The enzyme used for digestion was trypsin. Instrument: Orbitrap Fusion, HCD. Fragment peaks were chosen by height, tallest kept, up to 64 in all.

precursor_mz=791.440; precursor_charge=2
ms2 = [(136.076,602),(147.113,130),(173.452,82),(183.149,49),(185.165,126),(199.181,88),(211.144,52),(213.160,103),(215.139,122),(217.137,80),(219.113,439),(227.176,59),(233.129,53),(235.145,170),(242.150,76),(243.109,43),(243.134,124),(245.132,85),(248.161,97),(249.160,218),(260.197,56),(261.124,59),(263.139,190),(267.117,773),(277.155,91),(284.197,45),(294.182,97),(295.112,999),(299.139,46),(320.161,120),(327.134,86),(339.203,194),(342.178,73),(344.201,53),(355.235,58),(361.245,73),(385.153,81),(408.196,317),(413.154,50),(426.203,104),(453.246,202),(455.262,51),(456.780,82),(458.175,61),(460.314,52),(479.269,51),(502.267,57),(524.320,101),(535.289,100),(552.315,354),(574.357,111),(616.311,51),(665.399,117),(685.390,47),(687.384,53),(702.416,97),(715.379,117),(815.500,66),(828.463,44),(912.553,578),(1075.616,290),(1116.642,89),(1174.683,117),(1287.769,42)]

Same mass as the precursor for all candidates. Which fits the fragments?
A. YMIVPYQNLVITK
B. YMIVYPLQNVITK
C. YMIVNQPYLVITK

B.

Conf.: 99%
Assigned peaks: 295.112 -> b(2), 267.117 -> a(2), 136.076 -> Y immonium, 912.553 -> y(8), 552.315 -> int. PLQNV, 408.196 -> b(3), 1075.616 -> y(9), 453.246 -> int. PLQN, 339.203 -> int. PLQ, 263.139 -> int. VY, 235.145 -> int. VY-CO, 147.113 -> y(1), 185.165 -> int. IV-CO, 215.139 -> int. IT, 1174.683 -> y(10), 665.399 -> int. PLQNVI, 574.357 -> y(5), 213.160 -> int. IV, 702.416 -> y(6), 248.161 -> y(2), 245.132 -> int. MI, 456.780 -> y(8)^2, 217.137 -> int. MI-CO, 242.150 -> int. LQ, 342.178 -> int. QNV, 361.245 -> y(3), 815.500 -> y(7), 261.124 -> int. YP, 502.267 -> int. YPLQ, 233.129 -> int. YP-CO, 344.201 -> int. MIV, 460.314 -> y(4), 211.144 -> int. PL, 455.262 -> int. LQNV, 183.149 -> int. PL-CO, 685.390 -> y(6)-NH3, 243.109 -> int. QN, 1287.769 -> y(11)